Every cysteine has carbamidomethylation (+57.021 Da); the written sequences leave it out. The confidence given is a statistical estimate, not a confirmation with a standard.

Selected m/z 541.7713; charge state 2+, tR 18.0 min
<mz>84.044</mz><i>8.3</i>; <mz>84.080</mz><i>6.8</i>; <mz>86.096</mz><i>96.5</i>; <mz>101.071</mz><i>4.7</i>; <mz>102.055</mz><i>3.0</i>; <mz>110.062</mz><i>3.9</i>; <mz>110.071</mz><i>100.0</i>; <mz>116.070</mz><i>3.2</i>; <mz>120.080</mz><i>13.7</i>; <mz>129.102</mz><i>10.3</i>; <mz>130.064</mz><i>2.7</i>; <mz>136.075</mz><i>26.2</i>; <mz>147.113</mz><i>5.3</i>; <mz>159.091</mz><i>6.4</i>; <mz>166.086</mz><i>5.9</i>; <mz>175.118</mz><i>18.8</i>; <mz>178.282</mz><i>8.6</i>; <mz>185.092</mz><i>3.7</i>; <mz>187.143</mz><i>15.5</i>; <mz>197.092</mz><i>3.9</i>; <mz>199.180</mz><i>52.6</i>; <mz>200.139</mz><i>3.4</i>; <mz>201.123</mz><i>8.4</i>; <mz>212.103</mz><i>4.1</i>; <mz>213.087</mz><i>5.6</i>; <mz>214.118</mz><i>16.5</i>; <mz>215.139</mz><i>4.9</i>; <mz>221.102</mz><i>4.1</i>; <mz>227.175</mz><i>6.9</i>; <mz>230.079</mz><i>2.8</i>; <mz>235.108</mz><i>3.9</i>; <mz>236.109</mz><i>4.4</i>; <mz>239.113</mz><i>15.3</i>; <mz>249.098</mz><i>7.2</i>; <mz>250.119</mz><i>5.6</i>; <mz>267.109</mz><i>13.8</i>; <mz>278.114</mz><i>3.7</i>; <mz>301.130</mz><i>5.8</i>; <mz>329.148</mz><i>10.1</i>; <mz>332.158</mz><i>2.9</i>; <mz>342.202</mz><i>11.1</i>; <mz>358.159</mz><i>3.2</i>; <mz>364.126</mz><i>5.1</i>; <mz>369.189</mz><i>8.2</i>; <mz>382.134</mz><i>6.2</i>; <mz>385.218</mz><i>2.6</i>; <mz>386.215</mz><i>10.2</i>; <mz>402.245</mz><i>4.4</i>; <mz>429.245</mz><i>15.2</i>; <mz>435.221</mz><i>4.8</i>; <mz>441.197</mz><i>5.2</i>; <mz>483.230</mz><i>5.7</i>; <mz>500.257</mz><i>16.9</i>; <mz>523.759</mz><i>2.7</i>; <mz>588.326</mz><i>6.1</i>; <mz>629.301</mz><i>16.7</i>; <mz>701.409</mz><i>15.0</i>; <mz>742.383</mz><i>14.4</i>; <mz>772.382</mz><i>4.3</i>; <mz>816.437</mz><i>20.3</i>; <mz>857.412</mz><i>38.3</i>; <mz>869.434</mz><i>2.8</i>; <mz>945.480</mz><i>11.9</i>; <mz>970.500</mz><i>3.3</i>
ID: HEDIWNIR
Match confidence: 99%
Competing matches: n/a
Modified residues: none; Formula: C48H71N15O14; Theoretical neutral mass: 1081.5305 Da; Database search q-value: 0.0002; Protein: Ribonuclease 4 (RNASE4, P34096); Specificity: one end was not made by the enzyme
What each peak is: 175.12 -> y1, 402.25 -> y3, 588.33 -> y4, 701.41 -> y5, 816.44 -> y6, 945.48 -> y7, 267.11 -> b2, 382.13 -> b3, 385.22 -> y3-NH3, 249.10 -> b2-H2O, 364.13 -> b3-H2O, 239.11 -> a2, 301.13 -> int. WN, 358.16 -> int. EDI, 84.04 -> immonium E-H2O, 86.10 -> immonium L/I, 102.06 -> immonium E, 110.07 -> immonium H, 159.09 -> immonium W

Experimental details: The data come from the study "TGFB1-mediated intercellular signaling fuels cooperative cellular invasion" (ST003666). The sample analysed here came from Homo sapiens. Sample conditions: material: conditioned medium; strain: leader subpopulation. Digestion enzyme: trypsin. For these measurements the instrument was Thermo Orbitrap Fusion Lumos Tribrid and fragmentation was done by HCD.